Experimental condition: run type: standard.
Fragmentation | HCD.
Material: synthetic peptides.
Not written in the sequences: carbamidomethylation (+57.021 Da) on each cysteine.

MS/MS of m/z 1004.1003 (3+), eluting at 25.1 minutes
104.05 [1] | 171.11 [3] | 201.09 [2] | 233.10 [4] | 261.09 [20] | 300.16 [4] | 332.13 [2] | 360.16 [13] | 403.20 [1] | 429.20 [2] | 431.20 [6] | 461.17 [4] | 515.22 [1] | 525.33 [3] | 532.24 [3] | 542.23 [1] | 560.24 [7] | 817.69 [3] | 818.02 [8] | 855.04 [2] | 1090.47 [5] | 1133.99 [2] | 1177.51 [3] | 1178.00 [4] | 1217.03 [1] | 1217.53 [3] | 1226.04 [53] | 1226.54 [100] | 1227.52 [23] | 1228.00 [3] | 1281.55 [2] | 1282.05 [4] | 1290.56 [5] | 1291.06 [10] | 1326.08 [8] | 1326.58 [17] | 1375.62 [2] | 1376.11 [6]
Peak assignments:
1226.54 → y21++ iso1
1226.04 → y21++
261.09 → b2
1326.58 → y23++ iso1
360.16 → b3
1291.06 → y22++ iso1
1326.08 → y23++
560.24 → b5
431.20 → b4
1376.11 → y24++ iso1
1090.47 → y18++
1290.56 → y22++
300.16 → internal EVA
233.10 → a2
1282.05 → y22-NH3++
525.33 → y4
1217.53 → y21-NH3++
532.24 → a5
1177.51 → y20++
171.11 → internal VA
1375.62 → y24++
201.09 → internal AE
1133.99 → y19++
429.20 → internal EVAE
1281.55 → y22-H2O++
1217.03 → y21-H2O++
403.20 → a4
104.05 → imm M
542.23 → b5-H2O
Peptide call: MEVAEPSSPTEEEEEEEEHSAEPRPR - 90%
PTMs: none | Precursor error: +0.3 ppm | Matched intensity: 85% | Residues whose order the peaks leave open: M1-E2, P9-E22, P23-R26